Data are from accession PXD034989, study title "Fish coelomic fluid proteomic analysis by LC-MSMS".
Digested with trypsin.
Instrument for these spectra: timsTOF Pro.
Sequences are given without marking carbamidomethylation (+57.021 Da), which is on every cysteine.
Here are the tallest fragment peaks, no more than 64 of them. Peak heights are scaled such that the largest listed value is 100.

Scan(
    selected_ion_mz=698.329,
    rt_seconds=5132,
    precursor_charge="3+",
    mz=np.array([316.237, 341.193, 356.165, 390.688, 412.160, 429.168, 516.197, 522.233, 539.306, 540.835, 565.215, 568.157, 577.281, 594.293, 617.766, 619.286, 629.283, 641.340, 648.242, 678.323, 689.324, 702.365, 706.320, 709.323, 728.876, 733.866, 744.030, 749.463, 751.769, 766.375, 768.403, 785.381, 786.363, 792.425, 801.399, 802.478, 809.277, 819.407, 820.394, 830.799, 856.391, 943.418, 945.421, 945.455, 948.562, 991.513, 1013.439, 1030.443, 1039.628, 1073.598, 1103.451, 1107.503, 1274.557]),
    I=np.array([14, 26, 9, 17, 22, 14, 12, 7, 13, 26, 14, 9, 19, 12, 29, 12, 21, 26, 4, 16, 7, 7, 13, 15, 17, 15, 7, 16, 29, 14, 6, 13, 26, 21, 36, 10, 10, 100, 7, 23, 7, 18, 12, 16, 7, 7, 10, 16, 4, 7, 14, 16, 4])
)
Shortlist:
1) KMDFPSIPFSSFDFNEGK (confidence 99%)
Intensity explained: 38%
Cleavages seen: 10 of 17
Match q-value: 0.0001
Source protein: Alpha-amylase (LOC115170190, A0A673Z665)
Location: 148-165
Residues whose order the peaks leave open: K1-F4, P8-F9, F14-E16, G17-K18
Fragment assignments: 522.233 b4; 594.293 y5; 619.286 b5; 629.283 y11-NH3(2+); 678.323 a6; 706.320 b6; 709.323 y6; 786.363 y14(2+); 801.399 b7-H2O; 819.407 b7; 856.391 y7; 943.418 y8; 945.421 b16(2+); 1013.439 y9-NH3; 1030.443 y9; 1274.557 y11